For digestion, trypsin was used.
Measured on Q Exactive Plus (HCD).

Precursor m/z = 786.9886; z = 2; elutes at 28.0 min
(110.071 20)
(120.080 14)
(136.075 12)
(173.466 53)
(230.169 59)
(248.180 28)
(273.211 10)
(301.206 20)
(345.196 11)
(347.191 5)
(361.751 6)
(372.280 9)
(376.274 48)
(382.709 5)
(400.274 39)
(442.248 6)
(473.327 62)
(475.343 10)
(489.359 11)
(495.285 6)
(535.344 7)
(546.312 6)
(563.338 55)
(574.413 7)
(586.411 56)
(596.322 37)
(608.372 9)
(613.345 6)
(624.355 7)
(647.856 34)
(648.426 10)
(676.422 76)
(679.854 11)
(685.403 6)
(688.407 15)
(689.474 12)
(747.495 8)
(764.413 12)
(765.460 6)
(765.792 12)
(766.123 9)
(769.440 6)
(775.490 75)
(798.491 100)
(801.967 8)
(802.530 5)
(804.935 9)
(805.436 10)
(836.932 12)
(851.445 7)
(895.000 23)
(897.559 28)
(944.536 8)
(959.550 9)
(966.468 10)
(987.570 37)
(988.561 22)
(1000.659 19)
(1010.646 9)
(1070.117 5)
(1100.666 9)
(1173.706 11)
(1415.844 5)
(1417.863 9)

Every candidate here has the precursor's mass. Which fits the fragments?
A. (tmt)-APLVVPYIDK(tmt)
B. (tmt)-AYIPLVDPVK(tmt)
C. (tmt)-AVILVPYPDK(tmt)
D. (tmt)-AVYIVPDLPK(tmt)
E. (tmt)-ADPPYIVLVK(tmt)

Select D ((tmt)-AVYIVPDLPK(tmt)). b and y ions with a match: 2 for A, 3 for B, 4 for C, 13 for D and 3 for E.

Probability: 99%
Fragment ions:
| m/z | ion |
|---|---|
| 136.08 | Y immonium |
| 230.17 | tag ion |
| 273.21 | a(1) |
| 301.21 | b(1) |
| 372.28 | a(2) |
| 376.27 | y(1) |
| 400.27 | b(2) |
| 473.33 | y(2) |
| 535.34 | a(3) |
| 563.34 | b(3) |
| 586.41 | y(3) |
| 648.43 | a(4) |
| 676.42 | b(4) |
| 747.50 | a(5) |
| 775.49 | b(5) |
| 798.49 | y(5) |
| 897.56 | y(6) |
| 987.57 | b(7) |
| 1010.65 | y(7) |
| 1173.71 | y(8) |
Probably co-isolated: (tmt)-DPPGPASDTTSVGENIIFRPSVNWK(tmt), 4+, precursor 786.42. Ions: b(2) 442.25, b(4) 596.32, b(6) 764.41, b(7) 851.45, y(6) 959.55, b(8) 966.47